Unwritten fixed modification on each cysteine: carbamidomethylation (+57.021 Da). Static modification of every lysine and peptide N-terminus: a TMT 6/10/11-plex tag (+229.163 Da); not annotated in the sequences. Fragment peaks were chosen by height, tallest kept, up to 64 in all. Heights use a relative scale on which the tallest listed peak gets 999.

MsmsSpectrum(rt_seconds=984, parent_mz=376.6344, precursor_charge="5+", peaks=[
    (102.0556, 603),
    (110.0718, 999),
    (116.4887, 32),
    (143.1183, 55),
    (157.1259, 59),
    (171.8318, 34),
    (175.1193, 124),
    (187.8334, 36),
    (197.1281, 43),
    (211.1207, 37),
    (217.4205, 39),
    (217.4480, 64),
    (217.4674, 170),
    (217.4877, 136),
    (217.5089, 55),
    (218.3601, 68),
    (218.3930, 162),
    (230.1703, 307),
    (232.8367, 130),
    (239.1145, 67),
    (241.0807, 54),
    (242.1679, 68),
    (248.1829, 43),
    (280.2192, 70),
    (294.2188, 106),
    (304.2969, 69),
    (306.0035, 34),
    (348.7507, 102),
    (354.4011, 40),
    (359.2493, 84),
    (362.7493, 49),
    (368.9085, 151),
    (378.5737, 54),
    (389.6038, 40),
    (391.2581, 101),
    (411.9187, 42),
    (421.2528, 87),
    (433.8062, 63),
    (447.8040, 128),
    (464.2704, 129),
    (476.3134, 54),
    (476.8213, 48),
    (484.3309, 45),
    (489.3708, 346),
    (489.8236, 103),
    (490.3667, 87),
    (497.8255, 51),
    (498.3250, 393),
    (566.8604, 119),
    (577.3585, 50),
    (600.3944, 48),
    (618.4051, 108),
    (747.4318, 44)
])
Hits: {"KHGLTHEELK": "99%"}
Molecular formula: C76[13C]12H146N19[15N]3O22
Matched intensity: 53%
Measured neutral mass: 1878.136 Da
Peak annotations: 102.06 immonium E, 110.07 immonium H, 230.17 tag ion, 242.17 b2+++, 294.22 b1++, 359.25 y1-NH3, 362.75 b2++, 391.26 b3++, 421.25 b7+++, 447.80 b4++, 464.27 b8+++, 498.33 b5++, 566.86 b6++, 600.39 y3-H2O, 618.41 y3

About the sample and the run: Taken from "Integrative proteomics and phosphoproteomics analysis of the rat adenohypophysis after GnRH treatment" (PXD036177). Sample species: Rattus norvegicus. Sample conditions: material: adenohypophysis; multiplexed conditions: negative control and GnRH (gonadorelin) treated. enzyme=trypsin. MS2 spectra: HCD, acquired on Q Exactive HF.